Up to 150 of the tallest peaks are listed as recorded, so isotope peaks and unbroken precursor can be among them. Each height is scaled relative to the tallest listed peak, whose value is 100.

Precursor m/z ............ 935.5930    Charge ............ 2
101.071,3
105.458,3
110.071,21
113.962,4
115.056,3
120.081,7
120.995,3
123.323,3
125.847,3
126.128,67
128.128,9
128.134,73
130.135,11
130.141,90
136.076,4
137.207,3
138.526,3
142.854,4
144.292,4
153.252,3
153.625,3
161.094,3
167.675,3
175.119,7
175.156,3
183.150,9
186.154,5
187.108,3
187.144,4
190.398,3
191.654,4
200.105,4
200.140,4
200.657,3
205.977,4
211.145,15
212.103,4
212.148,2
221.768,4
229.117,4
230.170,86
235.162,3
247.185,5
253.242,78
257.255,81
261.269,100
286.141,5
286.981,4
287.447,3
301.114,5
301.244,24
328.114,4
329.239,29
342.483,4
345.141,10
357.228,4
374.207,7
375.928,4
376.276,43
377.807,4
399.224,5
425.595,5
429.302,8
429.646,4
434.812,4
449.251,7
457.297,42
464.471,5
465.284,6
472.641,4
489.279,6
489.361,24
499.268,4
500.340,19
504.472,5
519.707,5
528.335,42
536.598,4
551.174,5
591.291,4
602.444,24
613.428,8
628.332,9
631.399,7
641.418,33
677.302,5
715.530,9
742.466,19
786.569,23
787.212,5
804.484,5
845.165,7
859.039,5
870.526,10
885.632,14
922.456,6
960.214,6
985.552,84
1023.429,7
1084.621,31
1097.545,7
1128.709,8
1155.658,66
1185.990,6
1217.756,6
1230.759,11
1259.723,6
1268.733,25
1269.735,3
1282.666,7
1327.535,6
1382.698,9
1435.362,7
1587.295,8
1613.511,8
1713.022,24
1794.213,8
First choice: [+229.1629]-VQALTQDVALIIK[+229.1629]
Confidence: confident, 99%
Mods: a TMT 6/10/11-plex tag on the N-terminus and a TMT 6/10/11-plex tag on K13
Calculated monoisotopic mass: 1869.1705 Da
Mass error: +0.5 ppm
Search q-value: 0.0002
Species: Mytilus galloprovincialis
Neutral mass: 1869.171 Da
Fragment ions:
reporter ion 130.141
whole tag 230.170
b_7 985.552
reporter ion 128.134
reporter ion 126.128
b_9 1155.658
y_1 376.276
b_2 457.297
b_3 528.335
b_4 641.418
b_8 1084.621
b_1 329.239
b_10 1268.733
y_2 489.361
y_3 602.444
a_1 301.244
y_5 786.569
b_5 742.466
a_3 500.340
y_6 885.632
reporter ion 130.135
b_6 870.526
int. TQD 345.141
y_4 715.530
reporter ion 128.128
a_2 429.302
a_4 613.428
int. DVA 286.141
int. DVAL 399.224
y_6-NH3 2+ 434.812
int. QA 200.105
immonium Q 101.071
b_10 isotope 1269.735

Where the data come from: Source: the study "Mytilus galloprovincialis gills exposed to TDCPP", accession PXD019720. The sample analysed here came from Mytilus galloprovincialis. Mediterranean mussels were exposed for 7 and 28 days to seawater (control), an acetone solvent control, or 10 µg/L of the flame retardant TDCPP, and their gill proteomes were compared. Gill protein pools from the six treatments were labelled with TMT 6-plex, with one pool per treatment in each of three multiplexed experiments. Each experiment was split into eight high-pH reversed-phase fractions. Experimental condition: run type: fraction series; material: gills; mixed conditions: control, solvent control (acetone) and TDCPP 10 µg/L at 7 and 28 days; extract: high pH reversed-phase peptide fraction; fraction: fraction 7. Cleaved with trypsin. Source instrument: LTQ Orbitrap Elite.